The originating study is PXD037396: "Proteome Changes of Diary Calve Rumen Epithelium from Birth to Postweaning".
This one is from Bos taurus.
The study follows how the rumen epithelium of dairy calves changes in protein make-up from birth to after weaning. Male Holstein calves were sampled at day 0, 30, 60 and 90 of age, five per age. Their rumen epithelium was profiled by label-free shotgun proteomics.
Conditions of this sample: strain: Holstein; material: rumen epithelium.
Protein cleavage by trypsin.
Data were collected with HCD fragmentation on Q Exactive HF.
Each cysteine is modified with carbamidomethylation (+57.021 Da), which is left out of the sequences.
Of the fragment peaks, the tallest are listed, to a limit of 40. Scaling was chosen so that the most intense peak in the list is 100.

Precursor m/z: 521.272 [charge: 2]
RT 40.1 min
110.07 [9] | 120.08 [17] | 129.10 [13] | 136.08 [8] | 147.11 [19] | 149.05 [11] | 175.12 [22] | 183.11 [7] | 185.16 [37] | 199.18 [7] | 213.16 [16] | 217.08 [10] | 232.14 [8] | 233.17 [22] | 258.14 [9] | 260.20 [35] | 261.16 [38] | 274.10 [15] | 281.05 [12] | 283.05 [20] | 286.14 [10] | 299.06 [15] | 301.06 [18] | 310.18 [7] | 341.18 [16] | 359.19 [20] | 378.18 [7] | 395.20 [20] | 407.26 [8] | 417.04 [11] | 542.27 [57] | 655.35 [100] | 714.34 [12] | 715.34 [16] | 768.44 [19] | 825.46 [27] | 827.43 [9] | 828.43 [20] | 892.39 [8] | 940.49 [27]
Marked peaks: 120.08 is imm(F), 136.08 is imm(Y), 175.12 is y1+, 217.08 is b2+, 232.14 is y2+, 233.17 is int(LF-CO), 261.16 is int(LF), 274.10 is b3+, 286.14 is int(N(deam)GI), 378.18 is y3-NH3+, 395.20 is y3+, 542.27 is y4+, 655.35 is y5+, 768.44 is y6+, 825.46 is y7+, 940.49 is y8+
Top hit: TN(deam)GILFYGR, probability 99%
Share of listed intensity explained: 53%
Cleavages seen: 8 of 8
Protein: Serpin B10 (SERPINB10, A5PJK0)
Location: 385-393
Measured neutral mass: 1040.529 Da